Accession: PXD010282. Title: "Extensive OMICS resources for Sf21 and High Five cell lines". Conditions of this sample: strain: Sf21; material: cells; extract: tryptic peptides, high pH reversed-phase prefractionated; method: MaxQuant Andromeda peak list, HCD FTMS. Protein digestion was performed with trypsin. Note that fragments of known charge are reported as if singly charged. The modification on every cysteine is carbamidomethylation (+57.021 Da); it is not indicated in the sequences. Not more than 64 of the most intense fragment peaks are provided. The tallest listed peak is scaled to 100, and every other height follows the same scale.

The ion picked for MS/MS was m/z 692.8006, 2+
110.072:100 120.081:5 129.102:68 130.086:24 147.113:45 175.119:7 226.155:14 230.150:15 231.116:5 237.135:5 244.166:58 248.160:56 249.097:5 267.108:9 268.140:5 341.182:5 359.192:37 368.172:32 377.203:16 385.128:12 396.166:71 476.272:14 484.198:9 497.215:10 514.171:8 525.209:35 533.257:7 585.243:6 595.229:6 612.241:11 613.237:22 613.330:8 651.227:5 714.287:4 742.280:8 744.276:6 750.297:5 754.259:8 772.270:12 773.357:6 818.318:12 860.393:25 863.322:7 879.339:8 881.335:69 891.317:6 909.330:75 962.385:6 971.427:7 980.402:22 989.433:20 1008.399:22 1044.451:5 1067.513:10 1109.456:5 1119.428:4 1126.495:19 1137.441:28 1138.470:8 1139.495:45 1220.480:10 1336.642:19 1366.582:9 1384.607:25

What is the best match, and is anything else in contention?
(pyro)-QFHESCHVETK
Assignment confidence: 0.99
Alternative assignments: none found

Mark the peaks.
110.072 = Imm-H | 120.081 = Imm-F | 129.102 = y1-H2O | 130.086 = y1-NH3 | 147.113 = y1 | 230.150 = y2-H2O | 231.116 = a2 | 237.135 = int(HV) | 248.160 = y2 | 249.097 = int(HE-H2O) | 267.108 = int(HE) | 359.192 = y3-H2O | 368.172 = a3 | 377.203 = y3 | 385.128 = int(SCH) | 396.166 = b3 | 476.272 = y4 | 484.198 = int(SCHV) | 497.215 = a4 | 514.171 = int(HESC) | 525.209 = b4 | 612.241 = b5 | 613.330 = y5 | 744.276 = a6 | 754.259 = b6-H2O | 772.270 = b6 | 773.357 = y6 | 860.393 = y7 | 881.335 = a7 | 891.317 = b7-H2O | 909.330 = b7 | 971.427 = y8-H2O | 980.402 = a8 | 989.433 = y8 | 1008.399 = b8 | 1119.428 = b9-H2O | 1126.495 = y9 | 1137.441 = b9 | 1220.480 = b10-H2O

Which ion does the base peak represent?
The identity of the m/z 110.072 peak is Imm-H: the immonium ion of histidine.

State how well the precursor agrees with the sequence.
Theory gives m/z 692.8012; the error is then -0.8 ppm.

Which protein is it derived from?
E2 ubiquitin-conjugating enzyme (SFRICE_004398, A0A2H1VE70, Spodoptera frugiperda), residues 1058 to 1068; it is shared, with other genes numbering 1.

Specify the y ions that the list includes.
y1, y2, y3, y4, y5, y6, y7, y8 and y9.